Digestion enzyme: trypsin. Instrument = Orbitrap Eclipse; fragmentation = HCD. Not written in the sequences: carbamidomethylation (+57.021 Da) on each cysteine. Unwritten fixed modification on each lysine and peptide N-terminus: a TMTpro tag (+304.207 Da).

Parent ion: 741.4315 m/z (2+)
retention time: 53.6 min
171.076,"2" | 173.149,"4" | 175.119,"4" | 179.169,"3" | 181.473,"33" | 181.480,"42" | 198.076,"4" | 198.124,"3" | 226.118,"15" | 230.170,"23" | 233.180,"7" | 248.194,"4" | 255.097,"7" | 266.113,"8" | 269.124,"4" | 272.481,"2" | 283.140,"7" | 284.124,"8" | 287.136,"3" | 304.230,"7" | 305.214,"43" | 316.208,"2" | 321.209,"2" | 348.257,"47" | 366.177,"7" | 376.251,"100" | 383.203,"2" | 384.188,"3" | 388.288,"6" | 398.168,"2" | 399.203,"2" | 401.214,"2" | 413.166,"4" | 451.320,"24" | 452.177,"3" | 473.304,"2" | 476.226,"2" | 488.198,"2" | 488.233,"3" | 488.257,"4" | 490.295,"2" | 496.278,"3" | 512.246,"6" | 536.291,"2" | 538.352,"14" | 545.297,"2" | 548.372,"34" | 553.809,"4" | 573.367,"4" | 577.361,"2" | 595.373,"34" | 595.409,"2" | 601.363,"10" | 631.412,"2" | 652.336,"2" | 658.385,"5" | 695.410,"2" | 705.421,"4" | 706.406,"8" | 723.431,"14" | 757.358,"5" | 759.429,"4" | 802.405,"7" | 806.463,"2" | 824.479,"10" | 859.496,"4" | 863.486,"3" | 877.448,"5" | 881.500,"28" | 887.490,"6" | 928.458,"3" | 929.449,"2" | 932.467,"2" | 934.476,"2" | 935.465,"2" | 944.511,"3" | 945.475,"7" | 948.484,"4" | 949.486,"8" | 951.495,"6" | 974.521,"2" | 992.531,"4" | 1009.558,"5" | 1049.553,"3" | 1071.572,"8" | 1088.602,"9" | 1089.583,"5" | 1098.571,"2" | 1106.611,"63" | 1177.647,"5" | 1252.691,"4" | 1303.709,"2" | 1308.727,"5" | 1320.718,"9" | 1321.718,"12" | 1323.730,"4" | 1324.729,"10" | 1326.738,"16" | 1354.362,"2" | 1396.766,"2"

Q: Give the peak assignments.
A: 451.320 [y1], 538.352 [y2], 595.373 [y3], 723.431 [y4], 824.479 [y5], 881.500 [y6], 1009.558 [y7], 1106.611 [y8], 553.809 [y8(2+)], 376.251 [b1], 473.304 [b2], 601.363 [b3], 658.385 [b4], 759.429 [b5], 887.490 [b6], 944.511 [b7], 577.361 [y3-H2O], 705.421 [y4-H2O], 706.406 [y4-NH3], 806.463 [y5-H2O], 863.486 [y6-H2O], 992.531 [y7-NH3], 496.278 [y7-H2O(2+)], 1088.602 [y8-H2O], 1089.583 [y8-NH3], 545.297 [y8-NH3(2+)], 348.257 [a1], 573.367 [a3], 859.496 [a6], 198.124 [internal PQ-CO], 226.118 [internal PQ], 269.124 [internal QGT-H2O], 283.140 [internal PQG], 287.136 [internal QGT], 384.188 [internal PQGT], 512.246 [internal PQGTQ], 305.214 [whole tag]

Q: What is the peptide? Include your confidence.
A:
1) APQGTQGSK (prob. 99%)